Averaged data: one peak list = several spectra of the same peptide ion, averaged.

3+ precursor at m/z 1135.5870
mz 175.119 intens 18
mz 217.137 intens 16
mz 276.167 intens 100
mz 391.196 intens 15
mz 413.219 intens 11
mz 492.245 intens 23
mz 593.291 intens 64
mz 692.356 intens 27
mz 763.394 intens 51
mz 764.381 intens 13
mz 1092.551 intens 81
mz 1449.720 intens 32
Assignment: MISVTLSQLTDILNGELQGADITLDAVTTDTR, 90%
Monoisotopic mass: 3403.7392 Da | Matched intensity: 90% | Bond coverage: 8 of 31 | Protein match: UDP-N-acetylmuramoyl-tripeptide--D-alanyl-D-alanine ligase (murF, P11880) | Protein positions: 1-32
Ions assigned:
ion	m/z
y2	276.167
y10	1092.551
y5	593.291
y7	763.394
y6	692.356
y4	492.245
y1	175.119
a2	217.137
y3	391.196
b4-H2O	413.219

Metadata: organism=Escherichia coli. The method of fragmentation was HCD.